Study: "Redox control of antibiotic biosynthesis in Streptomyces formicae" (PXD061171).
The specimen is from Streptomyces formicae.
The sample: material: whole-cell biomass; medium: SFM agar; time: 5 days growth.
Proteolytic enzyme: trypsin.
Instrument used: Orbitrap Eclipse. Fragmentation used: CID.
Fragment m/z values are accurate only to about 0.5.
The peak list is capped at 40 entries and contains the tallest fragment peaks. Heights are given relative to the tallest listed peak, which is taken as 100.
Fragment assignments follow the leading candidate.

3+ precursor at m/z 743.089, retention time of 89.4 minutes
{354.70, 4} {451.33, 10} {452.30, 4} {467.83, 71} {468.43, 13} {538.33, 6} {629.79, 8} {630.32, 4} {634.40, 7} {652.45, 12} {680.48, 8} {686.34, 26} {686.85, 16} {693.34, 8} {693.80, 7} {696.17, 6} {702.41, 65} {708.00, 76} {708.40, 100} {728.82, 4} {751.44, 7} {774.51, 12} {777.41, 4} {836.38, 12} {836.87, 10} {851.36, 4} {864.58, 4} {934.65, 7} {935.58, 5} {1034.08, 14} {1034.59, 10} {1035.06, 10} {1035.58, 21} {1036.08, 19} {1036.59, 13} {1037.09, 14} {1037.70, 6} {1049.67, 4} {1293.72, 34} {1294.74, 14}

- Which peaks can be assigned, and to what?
  y3+ = 708.40 | y3++ = 354.70 | y5+ = 934.65 | y5++ = 467.83 | y6+ = 1049.67 | y12++ = 774.51 | b3+ = 680.48 | b4+ = 751.44 | b5+ = 864.58 | b10+ = 1293.72 | b11++ = 696.17 | b11-H2O++ = 686.85 | a3+ = 652.45 | b10+ isotope = 1294.74

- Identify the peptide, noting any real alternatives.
  [+304.2071]-FLDALAGVSDPETK[+304.2071]R (secure, 99%)

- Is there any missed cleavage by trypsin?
  Missed sites: 1, after K14.

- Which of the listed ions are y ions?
  y3, y5, y6 and y12.

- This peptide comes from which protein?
  GMP synthase [glutamine-hydrolyzing] (guaA, A0A291QE45), residues 291 to 305.